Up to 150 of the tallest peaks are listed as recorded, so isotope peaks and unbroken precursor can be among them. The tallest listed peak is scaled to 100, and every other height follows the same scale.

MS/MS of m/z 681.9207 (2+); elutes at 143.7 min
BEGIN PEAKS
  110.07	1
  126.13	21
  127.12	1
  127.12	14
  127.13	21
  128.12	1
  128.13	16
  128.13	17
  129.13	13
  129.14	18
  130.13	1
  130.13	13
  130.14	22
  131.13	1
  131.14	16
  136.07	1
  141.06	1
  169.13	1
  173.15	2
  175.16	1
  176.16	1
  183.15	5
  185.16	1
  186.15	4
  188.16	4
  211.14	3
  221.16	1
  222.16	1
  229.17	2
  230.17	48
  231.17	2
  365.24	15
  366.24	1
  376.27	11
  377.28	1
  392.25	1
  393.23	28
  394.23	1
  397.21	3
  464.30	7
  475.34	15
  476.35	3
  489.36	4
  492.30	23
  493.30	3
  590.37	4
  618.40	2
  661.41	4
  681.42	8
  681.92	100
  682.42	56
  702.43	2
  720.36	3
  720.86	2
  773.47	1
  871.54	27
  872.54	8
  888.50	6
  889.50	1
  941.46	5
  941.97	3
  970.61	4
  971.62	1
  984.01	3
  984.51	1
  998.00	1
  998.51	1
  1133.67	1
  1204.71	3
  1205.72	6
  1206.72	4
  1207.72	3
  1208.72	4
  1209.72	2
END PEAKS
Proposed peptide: (tmt)-YVPLADVK(tmt) (very high, 99%)
PTMs: a TMT 6/10/11-plex tag on the N-terminus and a TMT 6/10/11-plex tag on K8 | Formula: C59[13C]8H109N11[15N]2O16 | Monoisotopic mass: 1361.8324 Da | Precursor error: -4.1 ppm | Protein's organism: Rattus norvegicus
What each peak is: reporter at 126.13, reporter at 127.12, reporter at 127.12, reporter at 127.13, reporter at 128.12, reporter at 128.13, reporter at 128.13, reporter at 129.13, reporter at 129.14, reporter at 130.13, reporter at 130.13, reporter at 130.14, reporter at 131.13, reporter at 131.14, immonium Y at 136.07, internal PL-CO at 183.15, internal PL at 211.14, intact tag at 230.17, intact tag 13C at 231.17, a1 at 365.24, a1 13C at 366.24, y1 at 376.27, y1 13C at 377.28, b1 at 393.23, b1 13C at 394.23, internal PLAD at 397.21, a2 at 464.30, y2 at 475.34, y2 13C at 476.35, b2 at 492.30, b2 13C at 493.30, y3 at 590.37, y4 at 661.41, precursor++ at 681.92, precursor++ 13C at 682.42, b4 at 702.43, b5 at 773.47, y6 at 871.54, y6 13C at 872.54, b6 at 888.50, b6 13C at 889.50, y7 at 970.61, y7 13C at 971.62

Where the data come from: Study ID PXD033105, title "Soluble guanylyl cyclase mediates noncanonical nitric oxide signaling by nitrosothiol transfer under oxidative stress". Species listed for the study: Mus musculus and Rattus norvegicus. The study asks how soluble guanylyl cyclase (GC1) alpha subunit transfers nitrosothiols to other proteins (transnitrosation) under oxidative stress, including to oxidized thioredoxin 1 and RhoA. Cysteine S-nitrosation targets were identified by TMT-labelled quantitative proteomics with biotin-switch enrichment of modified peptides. The protein sample was treated with trypsin for digestion. Instrument used: Q Exactive HF.